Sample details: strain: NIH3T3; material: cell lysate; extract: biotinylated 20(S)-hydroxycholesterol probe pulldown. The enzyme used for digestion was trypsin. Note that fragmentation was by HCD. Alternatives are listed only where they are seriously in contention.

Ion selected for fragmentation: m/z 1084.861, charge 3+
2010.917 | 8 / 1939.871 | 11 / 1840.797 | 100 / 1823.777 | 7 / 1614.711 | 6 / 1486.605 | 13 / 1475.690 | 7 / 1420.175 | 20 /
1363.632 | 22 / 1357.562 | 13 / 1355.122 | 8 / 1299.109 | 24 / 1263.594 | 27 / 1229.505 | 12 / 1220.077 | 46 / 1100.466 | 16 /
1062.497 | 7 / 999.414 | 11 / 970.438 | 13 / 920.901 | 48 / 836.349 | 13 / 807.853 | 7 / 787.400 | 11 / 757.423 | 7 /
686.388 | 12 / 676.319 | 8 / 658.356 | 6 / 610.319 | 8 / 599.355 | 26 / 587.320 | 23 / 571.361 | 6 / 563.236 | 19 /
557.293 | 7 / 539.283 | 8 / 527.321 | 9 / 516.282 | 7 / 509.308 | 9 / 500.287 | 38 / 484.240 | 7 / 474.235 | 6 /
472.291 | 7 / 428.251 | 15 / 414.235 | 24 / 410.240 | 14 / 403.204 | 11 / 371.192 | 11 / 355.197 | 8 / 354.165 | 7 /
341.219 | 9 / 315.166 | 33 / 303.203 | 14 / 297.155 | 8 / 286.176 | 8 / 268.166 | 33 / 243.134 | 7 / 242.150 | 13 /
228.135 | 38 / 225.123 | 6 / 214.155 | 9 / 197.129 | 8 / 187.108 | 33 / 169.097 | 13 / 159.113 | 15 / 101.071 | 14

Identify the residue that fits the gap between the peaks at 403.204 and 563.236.
The gap equals 160.032 and corresponds to cysteine (C) with carbamidomethylation, which has a residue mass of 160.031.

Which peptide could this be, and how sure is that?
1) VSVQLEASPAFLAVPEKEQETYC(+57.02)IC(+57.02)GNGR, 0.99

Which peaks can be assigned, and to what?
immonium Q (101.071), a2 (159.113), b2-H2O (169.097), b2 (187.108), internal VP (197.129), internal QL-CO (214.155), internal LE-H2O (225.123), internal VQ (228.135), internal QL (242.150), internal LE (243.134), b3-H2O (268.166), b3 (286.176), internal SVQ-H2O (297.155), internal SVQ (315.166), internal VQL (341.219), internal PEK (355.197), internal QLE (371.192), y4 (403.204), b4 (414.235), internal SVQL (428.251), internal PEKE (484.240), internal PAFLA (500.287), b5-H2O (509.308), b5 (527.321), y5 (563.236), internal PAFLAV (599.355), y6 (676.319), y13²⁺ (807.853), y7 (836.349), y15²⁺ (920.901), y16²⁺ (970.438), y8 (999.414), y18²⁺ (1062.497), y9 (1100.466), y21²⁺ (1220.077), y10 (1229.505), y22²⁺ (1263.594), y23²⁺ (1299.109), y24-NH3²⁺ (1355.122), y11 (1357.562), y24²⁺ (1363.632), y25²⁺ (1420.175), y26-NH3²⁺ (1475.690), y12 (1486.605), y13 (1614.711), y15-NH3 (1823.777), y15 (1840.797), y16 (1939.871), y17 (2010.917)